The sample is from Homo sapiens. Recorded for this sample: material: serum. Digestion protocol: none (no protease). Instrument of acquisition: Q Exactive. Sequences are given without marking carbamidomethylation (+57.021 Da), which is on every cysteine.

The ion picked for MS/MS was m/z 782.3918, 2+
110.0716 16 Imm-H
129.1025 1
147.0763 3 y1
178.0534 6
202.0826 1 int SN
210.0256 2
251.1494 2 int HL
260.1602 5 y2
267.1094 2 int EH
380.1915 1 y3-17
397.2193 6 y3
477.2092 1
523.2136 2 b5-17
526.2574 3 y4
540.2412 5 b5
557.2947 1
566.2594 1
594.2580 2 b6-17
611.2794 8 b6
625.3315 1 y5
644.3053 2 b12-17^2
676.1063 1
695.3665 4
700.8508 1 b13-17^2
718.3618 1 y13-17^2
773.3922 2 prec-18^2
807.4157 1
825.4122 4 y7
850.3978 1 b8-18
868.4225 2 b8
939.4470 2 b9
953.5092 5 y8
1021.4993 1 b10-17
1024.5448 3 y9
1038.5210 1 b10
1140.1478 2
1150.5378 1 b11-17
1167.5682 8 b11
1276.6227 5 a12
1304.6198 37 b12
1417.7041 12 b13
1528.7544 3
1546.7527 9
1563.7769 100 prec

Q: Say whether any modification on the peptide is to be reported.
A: Yes, modified as follows: cyclisation to pyroglutamate on the N-terminus.

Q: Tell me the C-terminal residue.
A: Glutamine (Q)

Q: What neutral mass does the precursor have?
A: The neutral mass is 1562.769 Da, from (m/z − 1.00728) × 2.

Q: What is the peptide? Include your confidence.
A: (pyro)-QLSNNAKEAVEHLQ (firm, 99%)